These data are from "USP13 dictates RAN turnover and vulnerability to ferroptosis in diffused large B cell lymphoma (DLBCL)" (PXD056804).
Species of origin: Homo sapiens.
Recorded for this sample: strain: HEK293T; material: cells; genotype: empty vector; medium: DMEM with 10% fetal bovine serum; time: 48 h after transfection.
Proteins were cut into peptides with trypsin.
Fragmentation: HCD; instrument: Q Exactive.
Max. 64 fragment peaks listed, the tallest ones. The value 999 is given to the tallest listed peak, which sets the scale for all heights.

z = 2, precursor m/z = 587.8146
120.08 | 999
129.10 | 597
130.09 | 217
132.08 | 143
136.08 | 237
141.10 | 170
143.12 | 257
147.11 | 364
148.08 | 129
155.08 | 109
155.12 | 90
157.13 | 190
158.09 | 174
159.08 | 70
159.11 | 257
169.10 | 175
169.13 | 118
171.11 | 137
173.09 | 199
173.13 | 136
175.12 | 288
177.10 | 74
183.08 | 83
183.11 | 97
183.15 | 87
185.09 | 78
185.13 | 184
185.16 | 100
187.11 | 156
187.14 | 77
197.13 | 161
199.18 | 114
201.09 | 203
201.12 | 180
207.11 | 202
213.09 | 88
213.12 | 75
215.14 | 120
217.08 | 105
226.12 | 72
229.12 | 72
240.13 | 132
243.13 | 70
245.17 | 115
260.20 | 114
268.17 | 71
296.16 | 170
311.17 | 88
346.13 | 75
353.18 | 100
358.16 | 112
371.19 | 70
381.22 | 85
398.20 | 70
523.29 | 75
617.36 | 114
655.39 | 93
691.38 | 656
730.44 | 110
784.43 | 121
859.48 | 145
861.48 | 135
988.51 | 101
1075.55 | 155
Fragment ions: 129.10 -> y1-H2O, 130.09 -> y1-NH3, 147.11 -> y1, 159.11 -> a2, 169.10 -> b2-H2O, 187.11 -> b2, 260.20 -> y2, 617.36 -> y5, 730.44 -> y6, 859.48 -> y7, 988.51 -> y8, 1075.55 -> y9
Match: VSEEIEDIIK, probability 0.99
Modifications: none; Calculated monoisotopic mass: 1173.6129 Da; Cleavages seen: 7 of 9; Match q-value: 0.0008; Protein match: Gamma-glutamylcyclotransferase (GGCT, O75223); Neutral mass: 1173.615 Da
Further peaks fit a co-eluting peptide: EALGIPAAASFK [z=2] - 201.09 -> b2, 371.19 -> b4, 381.22 -> y3, 523.29 -> y5, 691.38 -> y7, 861.48 -> y9